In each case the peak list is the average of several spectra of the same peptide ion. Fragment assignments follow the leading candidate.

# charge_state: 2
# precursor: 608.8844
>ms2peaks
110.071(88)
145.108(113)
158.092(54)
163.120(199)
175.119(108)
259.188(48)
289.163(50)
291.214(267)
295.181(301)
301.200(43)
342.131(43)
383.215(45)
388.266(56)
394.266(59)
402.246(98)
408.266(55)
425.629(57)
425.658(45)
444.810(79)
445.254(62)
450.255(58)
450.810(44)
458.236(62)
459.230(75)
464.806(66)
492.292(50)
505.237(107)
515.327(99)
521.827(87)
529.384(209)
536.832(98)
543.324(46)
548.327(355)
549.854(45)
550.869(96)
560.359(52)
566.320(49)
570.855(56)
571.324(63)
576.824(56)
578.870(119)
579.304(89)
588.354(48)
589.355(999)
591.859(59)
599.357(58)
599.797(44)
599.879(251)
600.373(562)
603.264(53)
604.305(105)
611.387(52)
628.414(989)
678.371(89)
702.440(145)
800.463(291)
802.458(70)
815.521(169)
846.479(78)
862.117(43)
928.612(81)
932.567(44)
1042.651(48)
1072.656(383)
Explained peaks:
m/z 175.12: y1 +R
m/z 289.16: y2 +N
m/z 402.25: y3 +L
m/z 515.33: y4 +L
m/z 628.41: y5 +L
m/z 800.46: y7 +GD
m/z 589.36: b3 +(itraq4)-K(itraq4)GD
m/z 702.44: b4 +L
m/z 815.52: b5 +L
m/z 408.27: b5++
m/z 928.61: b6 +L
m/z 464.81: b6++
m/z 1042.65: b7 +N
m/z 521.83: b7++
m/z 158.09: y1-NH3
m/z 611.39: y5-NH3
m/z 599.88: parent-H2O++
m/z 600.37: parent-NH3++
m/z 145.11: intact tag
Call: (itraq4)-K(itraq4)GDLLLNR
Reliability: 99%
Modifications: an iTRAQ 4-plex tag on the N-terminus and an iTRAQ 4-plex tag on K1
Molecular formula: C48[13C]6H97N15[15N]2O14
Calculated monoisotopic mass: 1215.7543 Da
Explained intensity: 51%
Residues whose order the peaks leave open: G2-D3

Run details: Species: Plasmodium falciparum. Fragmented using HCD.